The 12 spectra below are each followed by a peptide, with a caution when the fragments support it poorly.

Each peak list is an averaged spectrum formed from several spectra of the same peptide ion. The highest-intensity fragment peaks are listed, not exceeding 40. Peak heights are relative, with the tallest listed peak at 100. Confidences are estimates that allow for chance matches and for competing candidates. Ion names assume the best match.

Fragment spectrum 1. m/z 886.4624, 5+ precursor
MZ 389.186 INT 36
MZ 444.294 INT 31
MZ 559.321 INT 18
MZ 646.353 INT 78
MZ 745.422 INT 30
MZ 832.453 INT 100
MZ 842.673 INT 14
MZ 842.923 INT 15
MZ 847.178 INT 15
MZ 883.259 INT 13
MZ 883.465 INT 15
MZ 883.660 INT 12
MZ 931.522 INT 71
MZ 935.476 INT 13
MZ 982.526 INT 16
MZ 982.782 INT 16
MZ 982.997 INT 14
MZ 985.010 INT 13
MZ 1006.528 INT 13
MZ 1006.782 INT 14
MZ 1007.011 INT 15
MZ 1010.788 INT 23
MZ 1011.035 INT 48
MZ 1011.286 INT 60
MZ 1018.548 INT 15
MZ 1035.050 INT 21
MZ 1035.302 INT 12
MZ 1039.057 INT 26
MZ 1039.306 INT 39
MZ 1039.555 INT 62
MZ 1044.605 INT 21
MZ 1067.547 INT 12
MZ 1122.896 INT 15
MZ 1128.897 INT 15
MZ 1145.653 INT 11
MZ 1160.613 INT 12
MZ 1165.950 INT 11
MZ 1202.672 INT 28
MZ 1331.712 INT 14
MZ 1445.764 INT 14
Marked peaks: 444.294 y4 | 559.321 y5 | 646.353 y6 | 745.422 y7 | 832.453 y8 | 931.522 y9 | 1044.605 y10 | 1145.653 y11 | 1202.672 y12 | 1331.712 y13 | 1445.764 y14 | 935.476 y18 2+ | 985.010 y19 2+ | 1018.548 y28 3+ | 1165.950 y32 3+ | 389.186 b3 | 1128.897 b30 3+
Leading candidate: M[Oxidation]QLNSTEISELIKQRIAQFNVVSEAHNEGTIVSVSDGVIR
ID confidence: 0.90
Next best: none
PTMs: oxidation on M1; Theoretical neutral mass: 4427.2755 Da; Intensity explained: 51%

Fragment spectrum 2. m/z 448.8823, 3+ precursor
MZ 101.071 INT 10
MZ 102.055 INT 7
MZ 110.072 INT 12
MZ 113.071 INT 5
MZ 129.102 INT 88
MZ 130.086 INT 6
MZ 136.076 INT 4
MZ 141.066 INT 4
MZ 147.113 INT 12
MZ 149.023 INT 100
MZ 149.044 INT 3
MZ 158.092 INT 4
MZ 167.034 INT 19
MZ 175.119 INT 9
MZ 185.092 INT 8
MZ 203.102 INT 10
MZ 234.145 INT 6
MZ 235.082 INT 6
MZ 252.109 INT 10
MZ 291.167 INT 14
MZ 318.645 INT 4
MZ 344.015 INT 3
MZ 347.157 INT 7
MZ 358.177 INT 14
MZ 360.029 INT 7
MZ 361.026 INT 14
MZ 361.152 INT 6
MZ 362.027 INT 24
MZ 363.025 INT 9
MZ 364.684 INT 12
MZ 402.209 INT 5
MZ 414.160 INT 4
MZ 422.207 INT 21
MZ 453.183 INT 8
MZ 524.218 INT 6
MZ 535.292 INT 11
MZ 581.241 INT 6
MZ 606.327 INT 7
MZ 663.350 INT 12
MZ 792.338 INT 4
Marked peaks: 147.113 y1 | 234.145 y2 | 291.167 y3 | 422.207 y4 | 535.292 y5 | 606.327 y6 | 663.350 y7 | 252.109 b2 | 453.183 b5 | 524.218 b6 | 581.241 b7 | 129.102 y1-H2O | 130.086 y1-NH3 | 402.209 y9-H2O 2+ | 235.082 b2-NH3 | 361.152 b9-H2O 2+ | 792.338 b10-H2O | 110.072 imm(H)
Leading candidate: NHSGGAGTGAIMGSK
ID confidence: 0.99
Next best: none
PTMs: none; Theoretical neutral mass: 1343.6252 Da; Intensity explained: 46%

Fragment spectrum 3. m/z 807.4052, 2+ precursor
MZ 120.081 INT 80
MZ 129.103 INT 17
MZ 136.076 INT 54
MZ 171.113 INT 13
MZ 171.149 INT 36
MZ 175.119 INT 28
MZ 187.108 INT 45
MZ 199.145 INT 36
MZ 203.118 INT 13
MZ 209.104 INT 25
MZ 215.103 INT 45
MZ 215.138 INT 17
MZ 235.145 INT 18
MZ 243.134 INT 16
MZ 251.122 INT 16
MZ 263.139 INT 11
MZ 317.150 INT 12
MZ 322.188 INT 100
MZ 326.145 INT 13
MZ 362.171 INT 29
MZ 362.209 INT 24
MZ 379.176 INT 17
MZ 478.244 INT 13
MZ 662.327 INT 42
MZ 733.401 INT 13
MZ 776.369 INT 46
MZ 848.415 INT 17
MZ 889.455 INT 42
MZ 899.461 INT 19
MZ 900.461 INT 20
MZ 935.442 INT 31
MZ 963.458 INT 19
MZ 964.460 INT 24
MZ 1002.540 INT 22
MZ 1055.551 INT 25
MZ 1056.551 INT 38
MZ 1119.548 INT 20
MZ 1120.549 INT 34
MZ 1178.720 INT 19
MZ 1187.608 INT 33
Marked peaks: 175.119 y1 | 322.188 y2 | 662.327 y5 | 776.369 y6 | 889.455 y7 | 1002.540 y8 | 1187.608 y10 | 326.145 b3 | 120.081 imm(F)
Leading candidate: NNPTGQLINPQDFR
ID confidence: 0.99
Next best: none
PTMs: none; Theoretical neutral mass: 1612.7958 Da; Intensity explained: 35%

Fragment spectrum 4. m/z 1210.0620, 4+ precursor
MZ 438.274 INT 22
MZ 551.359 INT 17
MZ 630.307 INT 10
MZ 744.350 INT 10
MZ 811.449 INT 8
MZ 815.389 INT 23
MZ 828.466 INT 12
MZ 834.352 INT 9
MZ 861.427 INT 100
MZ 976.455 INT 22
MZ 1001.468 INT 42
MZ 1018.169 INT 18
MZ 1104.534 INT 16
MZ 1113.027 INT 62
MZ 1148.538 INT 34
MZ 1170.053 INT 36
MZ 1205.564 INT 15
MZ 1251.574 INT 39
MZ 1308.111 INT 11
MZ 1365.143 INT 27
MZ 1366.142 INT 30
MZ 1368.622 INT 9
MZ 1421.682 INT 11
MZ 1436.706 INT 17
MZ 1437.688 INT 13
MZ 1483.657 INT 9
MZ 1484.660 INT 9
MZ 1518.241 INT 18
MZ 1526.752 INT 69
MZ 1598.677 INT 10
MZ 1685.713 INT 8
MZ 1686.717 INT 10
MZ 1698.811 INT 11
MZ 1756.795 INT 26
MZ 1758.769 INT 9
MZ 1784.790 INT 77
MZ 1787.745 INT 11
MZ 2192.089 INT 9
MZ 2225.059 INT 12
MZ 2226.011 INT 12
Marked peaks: 861.427 y8 | 976.455 y9 | 1104.534 y10 | 1436.706 y13 | 1698.811 y15 | 2225.059 y20 | 1113.027 y20 2+ | 1170.053 y21 2+ | 1251.574 y22 2+ | 1308.111 y23 2+ | 630.307 b5 | 744.350 b6 | 815.389 b7 | 1001.468 b8 | 1148.538 b9 | 1205.564 b10 | 1368.622 b11 | 1483.657 b12 | 1598.677 b13 | 1685.713 b14 | 1784.790 b15 | 1518.241 y27-H2O 2+ | 834.352 b14-H2O 2+ | 1756.795 a15 | 1437.688 y13 13C | 1484.660 b12 13C | 1686.717 b14 13C
Leading candidate: MRNDINAWFGYDDSVPLLDLYNPVNTDFDFNAKDPANSGPYR
ID confidence: 0.90
Next best: none
PTMs: none; Theoretical neutral mass: 4836.2191 Da; Intensity explained: 72%

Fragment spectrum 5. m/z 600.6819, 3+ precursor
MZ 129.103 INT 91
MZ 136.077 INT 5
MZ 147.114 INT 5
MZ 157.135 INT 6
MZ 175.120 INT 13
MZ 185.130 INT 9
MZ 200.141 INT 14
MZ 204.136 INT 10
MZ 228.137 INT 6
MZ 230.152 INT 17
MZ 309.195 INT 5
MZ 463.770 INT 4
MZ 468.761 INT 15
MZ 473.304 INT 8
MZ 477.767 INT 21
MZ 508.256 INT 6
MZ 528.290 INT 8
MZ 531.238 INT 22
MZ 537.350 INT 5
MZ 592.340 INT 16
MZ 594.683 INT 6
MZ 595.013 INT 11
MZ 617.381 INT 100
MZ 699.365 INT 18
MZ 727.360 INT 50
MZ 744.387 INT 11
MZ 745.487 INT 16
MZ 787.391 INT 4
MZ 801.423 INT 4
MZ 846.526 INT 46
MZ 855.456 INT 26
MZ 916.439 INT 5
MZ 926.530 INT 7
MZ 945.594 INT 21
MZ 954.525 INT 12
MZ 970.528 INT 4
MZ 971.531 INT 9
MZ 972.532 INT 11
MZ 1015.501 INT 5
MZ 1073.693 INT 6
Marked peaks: 175.120 y1 | 617.381 y5 | 309.195 y5 2+ | 846.526 y7 | 945.594 y8 | 473.304 y8 2+ | 1073.693 y9 | 537.350 y9 2+ | 531.238 b4 | 727.360 b6 | 855.456 b7 | 954.525 b8 | 477.767 b8 2+ | 528.290 b9 2+ | 592.340 b10 2+ | 468.761 b8-H2O 2+ | 699.365 a6 | 926.530 a8 | 594.683 p-H2O 3+ | 595.013 p-NH3 3+ | 230.152 internal TK
Leading candidate: NREMPVKVTKPVFVR
ID confidence: 0.99
Next best: none
PTMs: none; Theoretical neutral mass: 1799.0240 Da; Intensity explained: 66%

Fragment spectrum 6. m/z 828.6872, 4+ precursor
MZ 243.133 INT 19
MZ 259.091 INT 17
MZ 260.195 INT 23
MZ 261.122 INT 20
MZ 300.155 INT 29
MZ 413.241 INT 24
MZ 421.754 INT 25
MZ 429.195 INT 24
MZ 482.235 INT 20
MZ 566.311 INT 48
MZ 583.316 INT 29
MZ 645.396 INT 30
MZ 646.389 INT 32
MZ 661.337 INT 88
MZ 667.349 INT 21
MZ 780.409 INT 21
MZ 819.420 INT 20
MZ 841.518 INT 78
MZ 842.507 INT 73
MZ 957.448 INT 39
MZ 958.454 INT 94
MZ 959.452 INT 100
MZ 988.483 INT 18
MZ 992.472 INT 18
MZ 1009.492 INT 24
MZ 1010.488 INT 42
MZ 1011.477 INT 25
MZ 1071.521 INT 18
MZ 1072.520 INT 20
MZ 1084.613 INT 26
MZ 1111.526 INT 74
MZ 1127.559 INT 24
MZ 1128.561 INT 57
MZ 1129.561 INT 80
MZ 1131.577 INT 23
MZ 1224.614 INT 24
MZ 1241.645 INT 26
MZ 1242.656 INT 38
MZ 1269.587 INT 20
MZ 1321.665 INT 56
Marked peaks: 667.349 y5 | 1010.488 y8 | 1111.526 y9 | 1224.614 y10 | 1321.665 y11 | 661.337 y11 2+ | 992.472 y8-H2O | 819.420 y14-NH3 2+ | 1011.477 y8 13C
Leading candidate: NINGAYKAQGVQLTAKLGYPITDDLDIYTR
ID confidence: 0.60
Next best: none

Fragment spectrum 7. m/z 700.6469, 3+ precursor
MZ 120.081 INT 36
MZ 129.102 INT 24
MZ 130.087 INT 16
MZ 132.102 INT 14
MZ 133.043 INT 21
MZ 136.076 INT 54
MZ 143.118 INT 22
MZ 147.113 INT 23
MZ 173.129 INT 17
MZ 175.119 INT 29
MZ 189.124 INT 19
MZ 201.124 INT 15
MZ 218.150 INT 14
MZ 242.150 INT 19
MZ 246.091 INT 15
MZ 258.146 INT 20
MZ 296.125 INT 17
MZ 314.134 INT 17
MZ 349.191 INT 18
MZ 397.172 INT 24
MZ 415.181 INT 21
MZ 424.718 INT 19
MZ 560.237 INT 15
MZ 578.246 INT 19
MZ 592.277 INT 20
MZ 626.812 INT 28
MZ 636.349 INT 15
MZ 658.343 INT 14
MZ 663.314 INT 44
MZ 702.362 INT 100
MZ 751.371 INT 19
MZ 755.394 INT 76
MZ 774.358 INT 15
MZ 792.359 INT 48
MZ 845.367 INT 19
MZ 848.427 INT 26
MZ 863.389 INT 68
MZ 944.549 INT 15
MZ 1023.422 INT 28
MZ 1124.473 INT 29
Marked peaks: 147.113 y1 | 218.150 y2 | 349.191 y3 | 592.277 y5 | 663.314 y6 | 792.359 y7 | 1023.422 y9 | 1124.473 y10 | 129.102 y1-H2O | 130.087 y1-NH3 | 201.124 y2-NH3 | 845.367 b8-H2O | 258.146 a3 | 296.125 internal PSE-H2O | 314.134 internal PSE | 415.181 internal PSET | 578.246 internal PSETY | 133.043 imm(C(cam)) | 136.076 imm(Y)
Leading candidate: N[Deamidated]GLPSETYITC[Carbamidomethyl]AEANEMAK
ID confidence: 0.99
Next best: none
PTMs: deamidation on N1 and carbamidomethylation on C11; Theoretical neutral mass: 2098.9187 Da; Intensity explained: 44%

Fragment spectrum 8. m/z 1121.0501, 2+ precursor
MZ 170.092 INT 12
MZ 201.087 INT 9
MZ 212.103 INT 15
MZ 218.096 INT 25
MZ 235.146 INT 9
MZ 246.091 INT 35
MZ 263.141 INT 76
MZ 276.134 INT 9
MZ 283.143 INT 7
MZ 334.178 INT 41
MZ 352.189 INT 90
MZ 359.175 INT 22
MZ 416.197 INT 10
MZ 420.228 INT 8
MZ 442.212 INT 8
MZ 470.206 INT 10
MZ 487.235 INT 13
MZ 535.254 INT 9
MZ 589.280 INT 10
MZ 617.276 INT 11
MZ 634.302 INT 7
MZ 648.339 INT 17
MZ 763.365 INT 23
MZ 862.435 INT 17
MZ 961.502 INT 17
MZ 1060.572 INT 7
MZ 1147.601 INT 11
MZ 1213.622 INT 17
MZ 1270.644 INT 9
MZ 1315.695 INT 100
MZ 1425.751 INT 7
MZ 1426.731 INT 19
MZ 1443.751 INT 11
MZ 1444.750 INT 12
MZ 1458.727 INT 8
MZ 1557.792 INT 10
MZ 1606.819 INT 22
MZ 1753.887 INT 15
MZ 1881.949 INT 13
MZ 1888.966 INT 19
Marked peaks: 420.228 y3 | 535.254 y4 | 648.339 y5 | 763.365 y6 | 862.435 y7 | 961.502 y8 | 1060.572 y9 | 1147.601 y10 | 1315.695 y12 | 1443.751 y13 | 1606.819 y14 | 1753.887 y15 | 1881.949 y17 | 1425.751 y13-H2O | 1426.731 y13-NH3 | 470.206 b5-H2O | 617.276 b6-H2O | 276.134 internal GAF | 1444.750 y13 13C
Leading candidate: N[Deamidated]MIGAFYQPASVVVDLDC[Carbamidomethyl]LK
ID confidence: 0.50
Next best: NMIGAFYQ[Deamidated]PASVVVDLDC[Carbamidomethyl]LK (0.45)
Localization is not certain.

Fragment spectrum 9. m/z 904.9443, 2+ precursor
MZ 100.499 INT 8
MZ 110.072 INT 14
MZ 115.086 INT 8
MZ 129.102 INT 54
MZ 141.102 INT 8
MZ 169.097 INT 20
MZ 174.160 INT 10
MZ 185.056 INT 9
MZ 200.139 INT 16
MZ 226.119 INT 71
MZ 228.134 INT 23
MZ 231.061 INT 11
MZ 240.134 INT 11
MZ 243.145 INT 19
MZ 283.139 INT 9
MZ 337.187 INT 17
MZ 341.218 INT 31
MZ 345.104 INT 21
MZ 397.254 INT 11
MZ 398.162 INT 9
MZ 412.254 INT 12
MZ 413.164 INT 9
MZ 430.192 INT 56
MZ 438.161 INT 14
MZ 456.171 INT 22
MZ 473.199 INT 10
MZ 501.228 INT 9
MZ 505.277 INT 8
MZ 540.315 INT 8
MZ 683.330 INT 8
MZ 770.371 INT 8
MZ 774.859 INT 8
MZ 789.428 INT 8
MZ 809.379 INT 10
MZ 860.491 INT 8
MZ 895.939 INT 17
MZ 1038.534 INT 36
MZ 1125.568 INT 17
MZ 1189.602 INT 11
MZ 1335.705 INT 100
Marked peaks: 397.254 y3 | 1038.534 y8 | 1125.568 y9 | 1335.705 y11 | 231.061 b2 | 129.102 y1-H2O | 456.171 b4-H2O | 895.939 p-H2O 2+ | 110.072 imm(H)
Leading candidate: N[Deamidated]DN[Deamidated]KPLSPETWQHLK
ID confidence: 0.90
Next best: none
PTMs: deamidation on N1 and deamidation on N3; Theoretical neutral mass: 1807.8741 Da; Intensity explained: 37%

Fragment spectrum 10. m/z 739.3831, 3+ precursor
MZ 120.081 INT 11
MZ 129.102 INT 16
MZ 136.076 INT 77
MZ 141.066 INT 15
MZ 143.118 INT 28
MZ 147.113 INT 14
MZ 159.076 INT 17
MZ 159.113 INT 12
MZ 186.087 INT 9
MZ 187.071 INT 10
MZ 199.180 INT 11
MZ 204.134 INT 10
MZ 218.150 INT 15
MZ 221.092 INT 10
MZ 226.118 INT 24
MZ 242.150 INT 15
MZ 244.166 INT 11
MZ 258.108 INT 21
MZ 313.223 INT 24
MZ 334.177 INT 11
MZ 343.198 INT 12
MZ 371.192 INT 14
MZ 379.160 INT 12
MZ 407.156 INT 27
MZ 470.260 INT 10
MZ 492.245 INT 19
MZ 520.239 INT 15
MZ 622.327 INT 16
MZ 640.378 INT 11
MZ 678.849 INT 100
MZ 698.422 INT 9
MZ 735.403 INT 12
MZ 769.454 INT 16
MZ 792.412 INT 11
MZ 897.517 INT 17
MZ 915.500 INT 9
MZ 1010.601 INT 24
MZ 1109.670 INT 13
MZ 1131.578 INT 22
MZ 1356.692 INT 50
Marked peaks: 147.113 y1 | 218.150 y2 | 640.378 y6 | 915.500 y8 | 1131.578 y10 | 1356.692 y12 | 678.849 y12 2+ | 792.412 y15 2+ | 187.071 b2 | 407.156 b4 | 520.239 b5 | 129.102 y1-H2O | 313.223 y3-H2O | 159.076 a2 | 379.160 a4 | 492.245 a5 | 221.092 internal YG | 226.118 internal PQ | 334.177 internal YGI | 120.081 imm(F) | 136.076 imm(Y)
Leading candidate: N[Deamidated]AYGILGGIPQSEFQHATIAK
ID confidence: 0.99
Next best: none
PTMs: deamidation on N1; Theoretical neutral mass: 2215.1273 Da; Intensity explained: 65%

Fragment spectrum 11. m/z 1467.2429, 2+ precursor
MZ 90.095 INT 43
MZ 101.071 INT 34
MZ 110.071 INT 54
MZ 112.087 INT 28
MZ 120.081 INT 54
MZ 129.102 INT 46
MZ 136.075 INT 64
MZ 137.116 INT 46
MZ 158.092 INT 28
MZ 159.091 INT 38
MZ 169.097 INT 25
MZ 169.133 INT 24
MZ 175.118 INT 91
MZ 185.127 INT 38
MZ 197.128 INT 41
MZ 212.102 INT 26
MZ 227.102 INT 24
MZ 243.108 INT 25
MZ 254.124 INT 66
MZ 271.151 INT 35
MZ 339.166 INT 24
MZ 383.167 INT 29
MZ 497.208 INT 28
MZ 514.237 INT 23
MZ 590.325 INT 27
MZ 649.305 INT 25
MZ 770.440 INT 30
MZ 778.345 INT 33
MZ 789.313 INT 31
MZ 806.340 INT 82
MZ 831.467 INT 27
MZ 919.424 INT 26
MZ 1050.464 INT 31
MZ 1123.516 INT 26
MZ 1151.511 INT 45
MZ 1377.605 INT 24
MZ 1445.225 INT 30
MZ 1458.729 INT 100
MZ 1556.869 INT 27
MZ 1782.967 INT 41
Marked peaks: 175.118 y1 | 590.325 y5 | 831.467 y7 | 1556.869 y14 | 1782.967 y16 | 271.151 b2 | 514.237 b4 | 806.340 b6 | 919.424 b7 | 1050.464 b8 | 1151.511 b9 | 1377.605 b11 | 158.092 y1-NH3 | 254.124 b2-NH3 | 383.167 b3-NH3 | 497.208 b4-NH3 | 789.313 b6-NH3 | 778.345 a6 | 1123.516 a9 | 1458.729 p-NH3 2+ | 227.102 internal PE | 243.108 internal NQ | 101.071 imm(Q) | 112.087 imm(R-NH3) | 136.075 imm(Y)
Leading candidate: NRENYEIMTPESIGLNQIQLNLTSR
ID confidence: 0.90
Next best: none
PTMs: none; Theoretical neutral mass: 2932.4713 Da; Intensity explained: 65%

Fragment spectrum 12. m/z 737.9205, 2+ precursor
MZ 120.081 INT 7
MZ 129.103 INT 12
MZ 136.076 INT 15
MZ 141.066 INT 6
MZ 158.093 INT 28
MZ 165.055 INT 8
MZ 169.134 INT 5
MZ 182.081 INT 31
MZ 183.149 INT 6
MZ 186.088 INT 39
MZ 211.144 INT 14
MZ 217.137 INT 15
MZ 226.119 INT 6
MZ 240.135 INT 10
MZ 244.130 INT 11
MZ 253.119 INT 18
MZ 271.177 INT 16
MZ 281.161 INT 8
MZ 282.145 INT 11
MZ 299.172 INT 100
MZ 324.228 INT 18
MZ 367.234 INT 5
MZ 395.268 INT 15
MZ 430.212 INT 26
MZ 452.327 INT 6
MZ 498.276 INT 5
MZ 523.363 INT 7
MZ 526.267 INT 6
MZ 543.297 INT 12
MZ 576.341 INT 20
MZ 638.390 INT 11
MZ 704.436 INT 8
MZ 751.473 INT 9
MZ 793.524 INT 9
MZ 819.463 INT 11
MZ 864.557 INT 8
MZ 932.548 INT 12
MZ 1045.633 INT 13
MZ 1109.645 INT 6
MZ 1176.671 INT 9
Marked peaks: 182.081 y1 | 253.119 y2 | 576.341 y5 | 704.436 y6 | 819.463 y7 | 932.548 y8 | 1045.633 y9 | 1176.671 y10 | 186.088 b2 | 299.172 b3 | 430.212 b4 | 543.297 b5 | 1109.645 b10 | 281.161 b3-H2O | 282.145 b3-NH3 | 526.267 b5-NH3 | 158.093 a2 | 271.177 a3 | 183.149 internal PL-CO | 211.144 internal PL | 244.130 internal DK | 324.228 internal PLL | 395.268 internal PLLA | 452.327 internal KPLL | 136.076 imm(Y)
Leading candidate: NALMLIDKPLLAY
ID confidence: 0.99
Next best: none
PTMs: none; Theoretical neutral mass: 1473.8265 Da; Intensity explained: 79%

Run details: The sample was prepared from Escherichia coli. How were the ions fragmented? By HCD.